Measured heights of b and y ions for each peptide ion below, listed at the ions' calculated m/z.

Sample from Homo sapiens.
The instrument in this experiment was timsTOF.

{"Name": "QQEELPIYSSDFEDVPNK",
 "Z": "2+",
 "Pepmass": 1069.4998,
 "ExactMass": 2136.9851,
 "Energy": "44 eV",
 "ms2": {"358.21": [26, "y3"],"515.21": [22, "b4"],"628.29": [21, "b5"],"725.35": [44, "b6"],"838.43": [18, "b7"],"1050.47": [52, "y9"],"1137.51": [45, "y10"],"1290.58": [100, "b11"],"1300.57": [30, "y11"],"1413.65": [24, "y12"],"1510.71": [35, "y13"]}}

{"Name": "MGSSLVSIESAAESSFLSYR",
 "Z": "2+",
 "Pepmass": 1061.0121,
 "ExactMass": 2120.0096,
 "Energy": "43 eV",
 "ms2": {"338.18": [29, "y2"],"363.13": [36, "b4"],"425.21": [29, "y3"],"476.22": [18, "b5"],"538.30": [30, "y4"],"575.29": [26, "b6"],"662.32": [29, "b7"],"685.37": [10, "y5"],"772.40": [27, "y6"],"775.40": [30, "b8"],"859.43": [23, "y7"],"904.44": [9, "b9"],"988.47": [40, "y8"],"991.48": [10, "b10"],"1059.51": [22, "y9"],"1062.51": [100, "b11"],"1130.55": [16, "y10"],"1133.55": [27, "b12"],"1217.58": [18, "y11"],"1262.59": [17, "b13"],"1346.62": [10, "y12"],"1349.63": [12, "b14"],"1459.71": [10, "y13"],"1546.74": [11, "y14"],"1583.73": [15, "b16"],"1645.81": [17, "y15"]}}

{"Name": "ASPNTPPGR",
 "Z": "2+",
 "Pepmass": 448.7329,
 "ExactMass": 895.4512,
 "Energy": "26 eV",
 "ms2": {"329.19": [47, "y3"],"426.25": [96, "y4"],"527.29": [23, "y5"],"568.27": [39, "b6"],"641.34": [100, "y6"],"738.39": [81, "y7"]}}

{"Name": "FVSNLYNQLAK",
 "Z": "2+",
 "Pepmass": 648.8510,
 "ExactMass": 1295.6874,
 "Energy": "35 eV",
 "ms2": {"331.23": [69, "y3"],"334.18": [28, "b3"],"448.22": [95, "b4"],"459.29": [81, "y4"],"561.30": [85, "b5"],"573.34": [56, "y5"],"724.37": [52, "b6"],"736.40": [64, "y6"],"849.48": [52, "y7"],"963.53": [100, "y8"],"1050.56": [52, "y9"],"1079.55": [45, "b9"]}}

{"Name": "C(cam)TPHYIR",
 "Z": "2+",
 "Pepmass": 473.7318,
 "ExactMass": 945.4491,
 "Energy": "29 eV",
 "ms2": {"262.09": [9, "b2"],"288.20": [15, "y2"],"451.27": [32, "y3"],"496.20": [4, "b4"],"588.33": [27, "y4"],"685.38": [100, "y5"],"786.43": [14, "y6"]}}

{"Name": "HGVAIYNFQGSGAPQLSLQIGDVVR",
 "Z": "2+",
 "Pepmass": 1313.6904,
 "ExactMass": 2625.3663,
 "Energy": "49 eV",
 "ms2": {"373.26": [100, "y3"],"478.28": [67, "b5"],"755.38": [44, "b7"],"1174.56": [95, "b11"],"1227.71": [44, "y11"]}}

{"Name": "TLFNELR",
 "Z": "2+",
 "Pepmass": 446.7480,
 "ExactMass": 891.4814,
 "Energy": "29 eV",
 "ms2": {"215.14": [9, "b2"],"288.20": [16, "y2"],"362.21": [7, "b3"],"417.25": [5, "y3"],"531.29": [30, "y4"],"678.36": [100, "y5"],"791.44": [4, "y6"]}}

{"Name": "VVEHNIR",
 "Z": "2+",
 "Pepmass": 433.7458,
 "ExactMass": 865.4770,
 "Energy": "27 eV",
 "ms2": {"402.25": [16, "y3"],"465.25": [9, "b4"],"539.30": [74, "y4"],"668.35": [100, "y5"],"767.42": [8, "y6"]}}

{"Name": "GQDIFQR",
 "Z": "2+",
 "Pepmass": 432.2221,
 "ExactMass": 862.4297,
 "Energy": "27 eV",
 "ms2": {"301.11": [24, "b3"],"303.18": [11, "y2"],"450.25": [66, "y3"],"563.33": [34, "y4"],"678.36": [100, "y5"]}}